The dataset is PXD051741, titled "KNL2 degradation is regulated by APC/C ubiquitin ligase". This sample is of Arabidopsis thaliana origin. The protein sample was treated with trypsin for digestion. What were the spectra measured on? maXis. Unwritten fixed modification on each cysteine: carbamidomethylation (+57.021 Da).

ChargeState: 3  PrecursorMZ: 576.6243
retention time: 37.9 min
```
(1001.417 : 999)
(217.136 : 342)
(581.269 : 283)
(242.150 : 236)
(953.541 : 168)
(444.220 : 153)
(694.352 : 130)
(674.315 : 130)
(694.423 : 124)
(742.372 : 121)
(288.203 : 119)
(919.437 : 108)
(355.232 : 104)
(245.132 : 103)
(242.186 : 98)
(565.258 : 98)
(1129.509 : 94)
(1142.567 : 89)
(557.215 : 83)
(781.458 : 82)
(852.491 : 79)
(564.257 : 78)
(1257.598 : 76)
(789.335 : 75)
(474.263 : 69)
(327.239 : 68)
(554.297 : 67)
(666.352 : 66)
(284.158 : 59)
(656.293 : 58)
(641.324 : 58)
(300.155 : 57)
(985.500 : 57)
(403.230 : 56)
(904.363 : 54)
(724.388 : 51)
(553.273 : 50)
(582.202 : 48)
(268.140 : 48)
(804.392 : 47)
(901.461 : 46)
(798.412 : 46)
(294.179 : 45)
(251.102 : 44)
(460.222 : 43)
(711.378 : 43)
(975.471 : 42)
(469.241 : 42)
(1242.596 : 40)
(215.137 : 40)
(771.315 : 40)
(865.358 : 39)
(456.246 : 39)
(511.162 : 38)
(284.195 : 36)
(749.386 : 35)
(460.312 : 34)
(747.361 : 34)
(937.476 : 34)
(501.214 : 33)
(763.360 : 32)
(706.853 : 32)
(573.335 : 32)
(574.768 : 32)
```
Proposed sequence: MLAGLLKPDDTEGPDR, probability 99%
Modified residues: none
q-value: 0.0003
Organism: Arabidopsis thaliana
Precursor neutral mass: 1726.851 Da
Residues the ladder does not order: M1-L2, G4-L5, T11-E12, G13-R16
Matched peaks: y9+ (1001.417); a2+ (217.136); LAG internal (242.150); y4+ (444.220); y6+ (674.315); y14++ (742.372); LAGL internal (355.232); b2+ (245.132); LK internal (242.186); y10++ (565.258); y10+ (1129.509); y7+ (789.335); y6-H2O+ (656.293); y8+ (904.363); y11+ (1242.596); GLL internal (284.195); y9++ (501.214); y13++ (706.853)